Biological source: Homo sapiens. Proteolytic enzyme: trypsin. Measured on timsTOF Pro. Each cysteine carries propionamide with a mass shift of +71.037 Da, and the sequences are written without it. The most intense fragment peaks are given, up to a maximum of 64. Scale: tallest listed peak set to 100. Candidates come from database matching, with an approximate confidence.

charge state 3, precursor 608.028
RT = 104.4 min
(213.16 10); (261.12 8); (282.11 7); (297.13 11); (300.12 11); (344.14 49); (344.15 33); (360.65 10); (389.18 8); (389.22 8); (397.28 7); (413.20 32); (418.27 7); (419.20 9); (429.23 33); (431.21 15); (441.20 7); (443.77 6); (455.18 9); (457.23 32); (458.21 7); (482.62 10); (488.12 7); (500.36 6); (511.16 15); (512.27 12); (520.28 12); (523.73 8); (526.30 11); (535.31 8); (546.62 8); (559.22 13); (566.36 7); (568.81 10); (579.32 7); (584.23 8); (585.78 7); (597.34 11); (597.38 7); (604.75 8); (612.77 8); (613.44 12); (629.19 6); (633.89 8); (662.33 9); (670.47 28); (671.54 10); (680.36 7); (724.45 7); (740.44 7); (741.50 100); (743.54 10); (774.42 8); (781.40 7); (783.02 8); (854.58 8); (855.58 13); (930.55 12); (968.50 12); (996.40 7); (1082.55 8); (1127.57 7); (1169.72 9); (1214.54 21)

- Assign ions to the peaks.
  b3 (344.15); int. PSDI (413.20); a4 (429.23); b4 (457.23); y4 (500.36); y5 (613.44); y12^2 (633.89); y6 (670.47); y7 (741.50); y8 (854.58); b9 (968.50); y11 (1169.72)

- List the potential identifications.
  DLDIVPSDIIAGLVLLR (prob. 99%)

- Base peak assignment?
  The peak at m/z 741.50 is y7: the last 7 residues (AGLVLLR), charge 1+.